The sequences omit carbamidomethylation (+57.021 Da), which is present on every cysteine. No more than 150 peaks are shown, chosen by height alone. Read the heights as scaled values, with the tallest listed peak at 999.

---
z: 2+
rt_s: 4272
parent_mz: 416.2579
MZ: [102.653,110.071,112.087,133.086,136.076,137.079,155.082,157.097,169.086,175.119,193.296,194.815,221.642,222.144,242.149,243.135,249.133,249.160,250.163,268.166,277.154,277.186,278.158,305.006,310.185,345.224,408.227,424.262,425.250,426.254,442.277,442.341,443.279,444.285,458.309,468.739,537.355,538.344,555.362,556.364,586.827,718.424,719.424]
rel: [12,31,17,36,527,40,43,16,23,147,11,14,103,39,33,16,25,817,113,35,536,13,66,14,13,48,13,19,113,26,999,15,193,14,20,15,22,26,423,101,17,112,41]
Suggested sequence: LYIPGLR
Certainty: firm
Alternatives: none in contention
Mods: none | Chemical formula: C40H66N10O9 | Theoretical neutral mass: 830.5014 Da | Precursor error: -0.2 ppm | Bonds covered: 5 of 6 | Measured neutral mass: 830.501 Da | Order not shown by the fragments: G5-L6
Annotation: R-NH3 immonium = 112.087; Y immonium = 136.076; Y immonium+i = 137.079; internal PG = 155.082; y1 = 175.119; y4²⁺ = 221.642; y4²⁺+i = 222.144; a2 = 249.160; a2+i = 250.163; internal IPG = 268.166; b2 = 277.154; b2+i = 278.158; y3 = 345.224; y4-NH3 = 425.250; y4-NH3+i = 426.254; y4 = 442.277; y4+i = 443.279; y4+2i = 444.285; y5 = 555.362; y5+i = 556.364; y6 = 718.424; y6+i = 719.424

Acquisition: Taxon: Marchantia polymorpha. The digestion used trypsin. The instrument in this experiment was Q Exactive; ions were fragmented by HCD.